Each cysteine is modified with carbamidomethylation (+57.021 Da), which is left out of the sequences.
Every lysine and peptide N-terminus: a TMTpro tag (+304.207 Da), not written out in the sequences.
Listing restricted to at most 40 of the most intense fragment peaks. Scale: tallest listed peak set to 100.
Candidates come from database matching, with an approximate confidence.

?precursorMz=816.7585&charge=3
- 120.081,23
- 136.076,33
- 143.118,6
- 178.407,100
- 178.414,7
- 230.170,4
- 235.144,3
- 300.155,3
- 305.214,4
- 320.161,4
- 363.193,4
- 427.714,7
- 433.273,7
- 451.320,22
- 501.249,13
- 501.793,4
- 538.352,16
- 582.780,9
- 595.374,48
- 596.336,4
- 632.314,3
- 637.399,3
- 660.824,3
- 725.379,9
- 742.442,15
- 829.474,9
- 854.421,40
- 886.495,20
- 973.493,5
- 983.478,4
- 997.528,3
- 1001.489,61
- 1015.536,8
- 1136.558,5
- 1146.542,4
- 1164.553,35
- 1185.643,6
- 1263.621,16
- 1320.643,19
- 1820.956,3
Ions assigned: F immonium (120.081) | Y immonium (136.076) | int(GLE) (300.155) | whole tag (305.214) | int(YVG) (320.161) | b1 (433.273) | y1 (451.320) | y2 (538.352) | y3 (595.374) | b2 (596.336) | b3 (725.379) | y4 (742.442) | y5 (829.474) | b4 (854.421) | y6 (886.495) | a5 (973.493) | b5-H2O (983.478) | y7-H2O (997.528) | b5 (1001.489) | y7 (1015.536) | a6 (1136.558) | b6-H2O (1146.542) | b6 (1164.553) | y9 (1185.643) | b7 (1263.621) | b8 (1320.643)
Best candidate: QYEEFYVGLEGSFGSK
Confidence: confident
Mods: only the fixed ones | Mass error: +1.3 ppm | Bonds covered: 15 of 15 | Precursor neutral mass: 2447.254 Da | Stretches of unproven order: none

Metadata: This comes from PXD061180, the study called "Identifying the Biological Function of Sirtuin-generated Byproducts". Organism(s): Homo sapiens. The peptides result from digestion with trypsin. Fragmentation was carried out by HCD, with Orbitrap Fusion Lumos as the instrument.